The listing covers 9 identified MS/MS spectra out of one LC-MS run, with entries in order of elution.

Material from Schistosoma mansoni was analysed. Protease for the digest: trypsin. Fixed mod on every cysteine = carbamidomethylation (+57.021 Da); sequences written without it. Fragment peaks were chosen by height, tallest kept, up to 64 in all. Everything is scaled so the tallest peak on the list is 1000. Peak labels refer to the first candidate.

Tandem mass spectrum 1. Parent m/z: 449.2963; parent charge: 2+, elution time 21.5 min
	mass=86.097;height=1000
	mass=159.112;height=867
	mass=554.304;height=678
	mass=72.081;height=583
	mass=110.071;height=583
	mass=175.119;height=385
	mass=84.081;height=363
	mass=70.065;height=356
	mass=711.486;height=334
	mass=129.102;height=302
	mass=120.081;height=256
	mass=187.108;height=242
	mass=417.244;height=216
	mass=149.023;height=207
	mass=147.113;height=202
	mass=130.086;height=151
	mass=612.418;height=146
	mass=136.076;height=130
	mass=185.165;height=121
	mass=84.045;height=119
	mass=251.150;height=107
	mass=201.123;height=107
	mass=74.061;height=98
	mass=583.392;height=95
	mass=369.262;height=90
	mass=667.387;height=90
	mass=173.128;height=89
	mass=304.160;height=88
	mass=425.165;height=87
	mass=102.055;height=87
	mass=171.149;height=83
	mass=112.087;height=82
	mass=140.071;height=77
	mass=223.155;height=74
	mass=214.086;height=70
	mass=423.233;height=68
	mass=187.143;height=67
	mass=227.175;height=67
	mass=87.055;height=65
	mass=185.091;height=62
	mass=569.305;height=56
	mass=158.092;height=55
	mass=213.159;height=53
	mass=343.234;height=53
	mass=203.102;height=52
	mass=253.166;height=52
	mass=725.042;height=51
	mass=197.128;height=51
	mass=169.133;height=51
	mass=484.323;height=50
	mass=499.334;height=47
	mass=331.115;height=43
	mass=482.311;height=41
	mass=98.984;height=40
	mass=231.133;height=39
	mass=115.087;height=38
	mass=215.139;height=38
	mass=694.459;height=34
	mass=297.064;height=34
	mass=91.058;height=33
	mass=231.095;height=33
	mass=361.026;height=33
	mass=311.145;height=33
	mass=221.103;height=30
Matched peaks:
- y1, 147.113
- y3, 343.234
- y4, 499.334
- y5, 612.418
- y6, 711.486
- b2, 187.108
- y1-H2O, 129.102
- y1-NH3, 130.086
- y4-NH3, 482.311
- y6-NH3, 694.459
- a2, 159.112
- int. PV-CO, 169.133
- int. VL-CO, 185.165
- int. PV, 197.128
- int. VL, 213.159
- int. VLR, 369.262
- imm. P, 70.065
- imm. V, 72.081
- imm. K-NH3, 84.081
- imm. L/I, 86.097
- imm. R-NH3, 112.087
Suggested sequence: SVVLRPVK (confidence 99%)
Matched intensity: 52%
Organism: Schistosoma mansoni

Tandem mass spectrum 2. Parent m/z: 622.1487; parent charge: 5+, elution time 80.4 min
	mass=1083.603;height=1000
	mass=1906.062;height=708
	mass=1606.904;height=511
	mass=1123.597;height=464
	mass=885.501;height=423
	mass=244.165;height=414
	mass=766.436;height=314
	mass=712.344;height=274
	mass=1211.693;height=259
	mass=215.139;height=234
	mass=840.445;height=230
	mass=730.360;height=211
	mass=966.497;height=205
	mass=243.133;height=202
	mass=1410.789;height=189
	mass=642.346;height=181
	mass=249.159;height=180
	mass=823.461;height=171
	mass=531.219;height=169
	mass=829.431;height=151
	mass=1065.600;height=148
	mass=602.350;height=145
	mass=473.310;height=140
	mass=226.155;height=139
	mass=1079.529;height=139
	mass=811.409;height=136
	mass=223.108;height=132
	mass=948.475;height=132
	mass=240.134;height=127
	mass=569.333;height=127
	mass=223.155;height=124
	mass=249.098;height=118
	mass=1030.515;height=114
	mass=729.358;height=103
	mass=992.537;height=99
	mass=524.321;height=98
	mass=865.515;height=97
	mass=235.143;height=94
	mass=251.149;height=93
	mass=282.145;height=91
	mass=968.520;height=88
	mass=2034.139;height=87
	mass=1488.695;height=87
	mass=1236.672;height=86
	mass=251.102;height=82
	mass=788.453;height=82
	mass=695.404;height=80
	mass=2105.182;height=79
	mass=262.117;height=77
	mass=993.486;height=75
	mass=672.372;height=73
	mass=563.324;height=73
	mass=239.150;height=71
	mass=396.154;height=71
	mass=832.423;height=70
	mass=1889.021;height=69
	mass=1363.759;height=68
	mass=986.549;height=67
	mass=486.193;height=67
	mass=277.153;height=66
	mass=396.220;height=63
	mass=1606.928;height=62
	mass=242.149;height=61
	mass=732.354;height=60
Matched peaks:
- y2, 244.165
- y4, 473.310
- y5, 602.350
- y7, 788.453
- y8, 885.501
- y9, 986.549
- y10, 1083.603
- y11, 1211.693
- y13, 1410.789
- y15, 1606.928
- y18, 1906.062
- y19, 2034.139
- y20, 2105.182
- b8, 832.423
- y2-H2O, 226.155
- y10-H2O, 1065.600
- y18-NH3, 1889.021
- b17-NH3 2+, 840.445
- int. AAV, 242.149
- int. PVAQ, 396.220
- int. PVAQK, 524.321
- int. PSVETK, 642.346
Suggested sequence: AVIESFNAAVAKPTTPVAQKPTPSVETKPK (confidence 90%)
Matched intensity: 44%

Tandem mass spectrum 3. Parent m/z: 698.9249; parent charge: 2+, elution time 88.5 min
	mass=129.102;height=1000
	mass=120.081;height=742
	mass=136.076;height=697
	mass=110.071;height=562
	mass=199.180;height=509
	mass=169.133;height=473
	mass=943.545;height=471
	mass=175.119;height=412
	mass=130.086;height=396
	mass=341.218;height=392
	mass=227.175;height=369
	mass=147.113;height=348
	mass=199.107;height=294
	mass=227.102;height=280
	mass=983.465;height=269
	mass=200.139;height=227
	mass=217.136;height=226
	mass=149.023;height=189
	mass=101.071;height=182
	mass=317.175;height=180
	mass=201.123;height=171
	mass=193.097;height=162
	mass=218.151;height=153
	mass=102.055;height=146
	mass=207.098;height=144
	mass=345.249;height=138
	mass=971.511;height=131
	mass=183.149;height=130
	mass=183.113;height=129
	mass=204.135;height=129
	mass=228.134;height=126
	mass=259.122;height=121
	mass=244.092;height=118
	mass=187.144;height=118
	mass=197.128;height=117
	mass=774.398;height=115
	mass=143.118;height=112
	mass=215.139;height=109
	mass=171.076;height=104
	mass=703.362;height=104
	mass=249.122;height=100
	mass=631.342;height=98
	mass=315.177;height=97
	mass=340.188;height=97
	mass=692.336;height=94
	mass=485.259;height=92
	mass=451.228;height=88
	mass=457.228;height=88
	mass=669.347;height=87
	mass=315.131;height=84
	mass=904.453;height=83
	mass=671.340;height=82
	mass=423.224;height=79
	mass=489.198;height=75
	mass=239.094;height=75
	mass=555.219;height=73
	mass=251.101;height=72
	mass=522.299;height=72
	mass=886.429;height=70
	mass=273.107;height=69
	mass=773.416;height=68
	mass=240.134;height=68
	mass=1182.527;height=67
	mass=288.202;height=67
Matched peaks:
- y1, 147.113
- y8, 943.545
- b2, 227.175
- b3, 341.218
- y1-H2O, 129.102
- y1-NH3, 130.086
- a2, 199.180
- imm. E, 102.055
Suggested sequence: LINIPLETVEKK (confidence 90%)
Matched intensity: 29%
Organism: Schistosoma mansoni

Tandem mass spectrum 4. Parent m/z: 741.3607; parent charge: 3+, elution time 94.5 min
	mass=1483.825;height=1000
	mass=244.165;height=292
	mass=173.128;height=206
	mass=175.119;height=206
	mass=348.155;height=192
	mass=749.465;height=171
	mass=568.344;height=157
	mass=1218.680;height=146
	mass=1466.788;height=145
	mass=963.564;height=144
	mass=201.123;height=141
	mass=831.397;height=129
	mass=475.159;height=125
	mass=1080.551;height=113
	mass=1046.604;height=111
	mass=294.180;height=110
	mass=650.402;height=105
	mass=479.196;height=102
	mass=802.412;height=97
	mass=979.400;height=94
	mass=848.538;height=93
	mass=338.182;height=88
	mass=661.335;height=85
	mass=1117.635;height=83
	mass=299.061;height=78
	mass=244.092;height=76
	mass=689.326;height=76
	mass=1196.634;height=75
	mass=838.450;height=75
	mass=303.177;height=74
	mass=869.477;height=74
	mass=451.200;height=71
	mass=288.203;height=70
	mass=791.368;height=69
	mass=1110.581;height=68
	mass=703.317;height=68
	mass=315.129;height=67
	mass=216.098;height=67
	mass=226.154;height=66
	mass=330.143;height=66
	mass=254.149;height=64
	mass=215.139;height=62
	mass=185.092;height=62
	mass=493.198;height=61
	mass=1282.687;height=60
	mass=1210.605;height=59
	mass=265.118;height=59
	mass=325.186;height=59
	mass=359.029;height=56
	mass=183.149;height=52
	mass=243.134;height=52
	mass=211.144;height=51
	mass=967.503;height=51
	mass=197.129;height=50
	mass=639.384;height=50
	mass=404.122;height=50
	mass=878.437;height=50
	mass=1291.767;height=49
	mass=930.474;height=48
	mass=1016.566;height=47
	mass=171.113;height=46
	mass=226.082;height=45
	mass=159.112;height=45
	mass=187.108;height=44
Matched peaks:
- y2, 244.165
- y7, 831.397
- y8, 930.474
- b2, 187.108
- b7, 703.317
- b9, 979.400
- y2-H2O, 226.154
- a2, 159.112
Suggested sequence: VSDESGKM(ox)EISLVCENALPK (confidence 90%)
Matched intensity: 12%
Organism: Schistosoma mansoni

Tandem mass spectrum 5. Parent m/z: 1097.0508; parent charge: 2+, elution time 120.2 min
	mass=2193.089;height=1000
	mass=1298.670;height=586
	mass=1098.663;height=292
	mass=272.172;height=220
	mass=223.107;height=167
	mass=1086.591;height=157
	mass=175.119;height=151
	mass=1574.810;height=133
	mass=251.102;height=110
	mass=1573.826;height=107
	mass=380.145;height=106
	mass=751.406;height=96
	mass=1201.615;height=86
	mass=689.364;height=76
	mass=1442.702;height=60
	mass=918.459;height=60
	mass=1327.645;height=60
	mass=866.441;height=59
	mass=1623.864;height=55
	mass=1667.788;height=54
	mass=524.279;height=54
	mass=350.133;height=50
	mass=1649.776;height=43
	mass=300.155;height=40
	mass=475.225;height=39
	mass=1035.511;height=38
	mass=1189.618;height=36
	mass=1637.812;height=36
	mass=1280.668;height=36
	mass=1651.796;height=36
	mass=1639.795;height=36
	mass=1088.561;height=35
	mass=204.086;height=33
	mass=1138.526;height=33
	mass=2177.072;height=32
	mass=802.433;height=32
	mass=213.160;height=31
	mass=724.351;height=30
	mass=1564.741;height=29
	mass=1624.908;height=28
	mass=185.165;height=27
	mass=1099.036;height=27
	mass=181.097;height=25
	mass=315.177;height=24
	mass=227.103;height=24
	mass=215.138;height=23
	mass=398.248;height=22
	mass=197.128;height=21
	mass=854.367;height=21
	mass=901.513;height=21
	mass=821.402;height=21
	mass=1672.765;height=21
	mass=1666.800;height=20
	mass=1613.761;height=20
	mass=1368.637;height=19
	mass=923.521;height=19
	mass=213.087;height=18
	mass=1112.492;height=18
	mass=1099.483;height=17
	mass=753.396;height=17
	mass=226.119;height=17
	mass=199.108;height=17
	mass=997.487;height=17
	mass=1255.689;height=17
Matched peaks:
- y1, 175.119
- y6, 751.406
- y7, 866.441
- y14, 1666.800
- b4, 398.248
- b7, 753.396
- b12, 1327.645
- b13, 1442.702
- y14-NH3, 1649.776
- b15-H2O, 1639.795
- precursor, 2193.089
Suggested sequence: AAVREPELFAQDDQSFLTR (confidence 90%)
Matched intensity: 32%
Organism: Schistosoma mansoni

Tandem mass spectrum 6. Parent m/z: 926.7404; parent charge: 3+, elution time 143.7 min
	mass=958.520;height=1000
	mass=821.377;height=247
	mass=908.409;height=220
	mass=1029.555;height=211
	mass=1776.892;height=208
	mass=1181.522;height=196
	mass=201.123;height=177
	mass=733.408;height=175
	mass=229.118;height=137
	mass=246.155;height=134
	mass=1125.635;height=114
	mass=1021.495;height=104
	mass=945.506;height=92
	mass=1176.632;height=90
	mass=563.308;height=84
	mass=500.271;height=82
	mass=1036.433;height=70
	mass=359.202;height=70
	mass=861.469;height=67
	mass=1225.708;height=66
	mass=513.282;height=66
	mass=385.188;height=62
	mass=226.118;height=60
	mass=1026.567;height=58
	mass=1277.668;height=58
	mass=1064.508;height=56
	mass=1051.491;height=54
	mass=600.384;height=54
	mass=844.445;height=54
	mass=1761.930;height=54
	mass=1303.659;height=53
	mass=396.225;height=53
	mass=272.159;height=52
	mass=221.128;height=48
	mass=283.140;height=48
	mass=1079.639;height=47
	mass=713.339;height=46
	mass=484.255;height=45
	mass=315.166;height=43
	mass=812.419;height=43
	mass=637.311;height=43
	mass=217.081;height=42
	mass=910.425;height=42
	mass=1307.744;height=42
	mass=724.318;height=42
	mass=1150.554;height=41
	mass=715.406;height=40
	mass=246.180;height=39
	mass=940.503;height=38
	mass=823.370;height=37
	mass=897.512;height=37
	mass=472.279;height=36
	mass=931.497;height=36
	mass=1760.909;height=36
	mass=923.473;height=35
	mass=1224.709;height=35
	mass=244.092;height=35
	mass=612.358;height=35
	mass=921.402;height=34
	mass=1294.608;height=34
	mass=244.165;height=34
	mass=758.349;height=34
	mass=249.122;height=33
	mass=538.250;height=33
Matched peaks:
- y2, 246.155
- y6, 724.318
- y7, 821.377
- y8, 908.409
- y9, 1021.495
- y10, 1181.522
- y11, 1294.608
- b2, 217.081
- b7, 758.349
- b8, 921.402
- b9, 1036.433
Suggested sequence: SELSGHFYDTM(ox)EALCLSPSEFDAR (confidence 90%)
Matched intensity: 21%
Organism: Schistosoma mansoni
Probable co-eluting peptide: TVNVDQLTEPTFQDELTEDIKPSR (3+), giving b2 201.123, b3 315.166, y3 359.202, y5 600.384, y6 715.406, y7 844.445

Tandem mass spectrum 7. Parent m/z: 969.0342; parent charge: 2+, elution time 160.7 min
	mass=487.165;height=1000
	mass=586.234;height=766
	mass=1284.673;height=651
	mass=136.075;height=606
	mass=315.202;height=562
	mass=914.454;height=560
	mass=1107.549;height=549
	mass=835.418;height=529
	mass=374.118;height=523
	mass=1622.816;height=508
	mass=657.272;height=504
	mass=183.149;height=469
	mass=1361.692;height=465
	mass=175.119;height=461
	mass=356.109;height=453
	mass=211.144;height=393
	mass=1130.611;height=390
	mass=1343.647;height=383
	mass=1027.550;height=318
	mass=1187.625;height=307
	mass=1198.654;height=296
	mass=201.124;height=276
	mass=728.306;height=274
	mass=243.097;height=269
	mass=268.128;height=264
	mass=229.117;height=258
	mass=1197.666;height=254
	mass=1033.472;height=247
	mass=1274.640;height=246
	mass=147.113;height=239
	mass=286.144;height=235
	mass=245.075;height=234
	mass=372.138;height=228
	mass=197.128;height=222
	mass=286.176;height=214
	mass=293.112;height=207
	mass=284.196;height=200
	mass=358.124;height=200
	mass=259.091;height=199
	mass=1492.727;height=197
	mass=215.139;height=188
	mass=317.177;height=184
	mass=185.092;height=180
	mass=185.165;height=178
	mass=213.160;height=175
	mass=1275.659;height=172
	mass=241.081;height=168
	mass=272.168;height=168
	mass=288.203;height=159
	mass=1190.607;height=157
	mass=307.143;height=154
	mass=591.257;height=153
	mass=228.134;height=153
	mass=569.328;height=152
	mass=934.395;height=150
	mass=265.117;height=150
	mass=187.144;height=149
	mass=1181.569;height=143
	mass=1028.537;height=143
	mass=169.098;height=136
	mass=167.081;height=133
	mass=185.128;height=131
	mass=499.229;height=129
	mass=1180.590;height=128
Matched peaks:
- y1, 147.113
- y3, 315.202
- y9, 914.454
- y10, 1027.550
- y12, 1197.666
- b2, 229.117
- b15-NH3, 1492.727
- a2, 201.124
Suggested sequence: IDIPSTLGIIGNEEGLPAK (confidence 90%)
Matched intensity: 14%
Organism: Schistosoma mansoni

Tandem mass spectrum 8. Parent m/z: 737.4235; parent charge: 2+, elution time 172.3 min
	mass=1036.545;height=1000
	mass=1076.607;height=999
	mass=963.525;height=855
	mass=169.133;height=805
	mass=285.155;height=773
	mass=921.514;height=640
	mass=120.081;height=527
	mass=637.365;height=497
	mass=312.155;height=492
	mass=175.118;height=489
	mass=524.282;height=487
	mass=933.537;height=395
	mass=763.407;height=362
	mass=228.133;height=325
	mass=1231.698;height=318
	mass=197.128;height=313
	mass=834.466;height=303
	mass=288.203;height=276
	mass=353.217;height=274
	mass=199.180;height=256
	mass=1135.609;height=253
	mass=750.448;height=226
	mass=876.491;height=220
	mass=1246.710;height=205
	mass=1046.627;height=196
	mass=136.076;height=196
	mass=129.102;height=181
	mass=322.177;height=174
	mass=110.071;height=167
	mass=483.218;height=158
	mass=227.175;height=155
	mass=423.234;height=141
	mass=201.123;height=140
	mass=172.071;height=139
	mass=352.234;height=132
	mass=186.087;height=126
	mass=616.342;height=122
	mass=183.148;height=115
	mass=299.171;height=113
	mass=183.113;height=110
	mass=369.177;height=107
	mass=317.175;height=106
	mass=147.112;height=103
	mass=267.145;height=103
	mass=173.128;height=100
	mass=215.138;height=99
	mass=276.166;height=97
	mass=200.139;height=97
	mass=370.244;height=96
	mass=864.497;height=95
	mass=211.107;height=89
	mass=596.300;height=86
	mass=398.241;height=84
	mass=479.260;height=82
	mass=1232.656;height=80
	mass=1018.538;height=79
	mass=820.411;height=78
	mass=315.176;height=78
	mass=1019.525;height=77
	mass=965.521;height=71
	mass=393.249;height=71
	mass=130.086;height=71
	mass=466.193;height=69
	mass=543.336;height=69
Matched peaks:
- y1, 175.118
- y2, 288.203
- y5, 616.342
- y6, 763.407
- y7, 876.491
- y8, 963.525
- y9, 1076.607
- y11, 1246.710
- b2, 228.133
- b3, 285.155
- b4, 398.241
- b2-NH3, 211.107
- b3-H2O, 267.145
- a2, 200.139
- a4, 370.244
- imm. F, 120.081
Suggested sequence: LNGIISLFQAEIR (confidence 99%)
Matched intensity: 36%

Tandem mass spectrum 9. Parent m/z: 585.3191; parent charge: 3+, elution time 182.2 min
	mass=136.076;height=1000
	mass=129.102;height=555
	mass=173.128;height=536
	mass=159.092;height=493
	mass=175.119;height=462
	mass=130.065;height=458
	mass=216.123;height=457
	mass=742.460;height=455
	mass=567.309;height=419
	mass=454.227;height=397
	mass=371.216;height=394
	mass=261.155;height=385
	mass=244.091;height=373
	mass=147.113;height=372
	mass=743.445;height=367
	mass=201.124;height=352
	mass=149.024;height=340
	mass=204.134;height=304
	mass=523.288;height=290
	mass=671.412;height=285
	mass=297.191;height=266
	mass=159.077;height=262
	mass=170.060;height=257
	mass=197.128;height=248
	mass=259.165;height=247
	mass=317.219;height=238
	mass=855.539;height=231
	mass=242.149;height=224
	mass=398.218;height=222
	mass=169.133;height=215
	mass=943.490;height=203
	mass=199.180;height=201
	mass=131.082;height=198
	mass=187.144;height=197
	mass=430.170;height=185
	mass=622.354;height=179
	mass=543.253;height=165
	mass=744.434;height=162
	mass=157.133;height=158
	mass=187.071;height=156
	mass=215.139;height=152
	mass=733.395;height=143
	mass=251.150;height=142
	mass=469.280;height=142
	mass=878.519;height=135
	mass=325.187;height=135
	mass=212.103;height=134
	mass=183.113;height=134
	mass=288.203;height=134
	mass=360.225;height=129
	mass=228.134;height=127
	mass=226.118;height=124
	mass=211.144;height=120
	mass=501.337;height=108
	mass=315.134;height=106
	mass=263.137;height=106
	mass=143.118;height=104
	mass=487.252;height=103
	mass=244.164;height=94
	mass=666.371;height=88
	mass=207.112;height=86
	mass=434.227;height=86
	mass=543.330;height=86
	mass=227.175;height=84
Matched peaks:
- y1, 147.113
- y2, 204.134
- y3, 317.219
- y5, 501.337
- y7, 744.434
- b2, 159.077
- y1-H2O, 129.102
- a2, 131.082
- a3, 228.134
- imm. W, 159.092
Suggested sequence: SAPGGIELVADGWAIIGK (confidence 90%)
Matched intensity: 18%
Organism: Schistosoma mansoni